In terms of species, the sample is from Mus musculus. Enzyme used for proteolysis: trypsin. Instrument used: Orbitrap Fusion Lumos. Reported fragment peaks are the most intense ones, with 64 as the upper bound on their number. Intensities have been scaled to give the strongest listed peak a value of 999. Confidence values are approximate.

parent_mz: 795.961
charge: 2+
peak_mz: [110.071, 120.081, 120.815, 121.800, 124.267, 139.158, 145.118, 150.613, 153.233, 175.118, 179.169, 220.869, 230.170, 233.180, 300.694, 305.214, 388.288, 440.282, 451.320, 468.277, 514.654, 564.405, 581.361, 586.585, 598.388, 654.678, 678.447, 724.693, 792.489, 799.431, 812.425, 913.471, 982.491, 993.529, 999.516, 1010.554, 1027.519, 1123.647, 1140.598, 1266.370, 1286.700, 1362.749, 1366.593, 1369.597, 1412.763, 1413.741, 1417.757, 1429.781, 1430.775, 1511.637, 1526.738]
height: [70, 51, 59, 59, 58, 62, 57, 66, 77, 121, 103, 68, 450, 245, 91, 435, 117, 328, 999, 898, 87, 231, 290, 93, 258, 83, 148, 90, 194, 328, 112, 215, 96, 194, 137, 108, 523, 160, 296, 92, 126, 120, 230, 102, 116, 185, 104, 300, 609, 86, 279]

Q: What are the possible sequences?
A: (tmtpro)-YLW(diox)NNIK(tmtpro) (probable, 90%)

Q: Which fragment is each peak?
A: 305.214 = whole tag, 440.282 = a1, 451.320 = y1, 468.277 = b1, 564.405 = y2, 581.361 = b2, 678.447 = y3, 792.489 = y4, 799.431 = b3, 913.471 = b4, 993.529 = y5-17, 999.516 = a5, 1010.554 = y5, 1027.519 = b5, 1123.647 = y6, 1140.598 = b6

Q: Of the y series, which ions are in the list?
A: y1, y2, y3, y4, y5 and y6.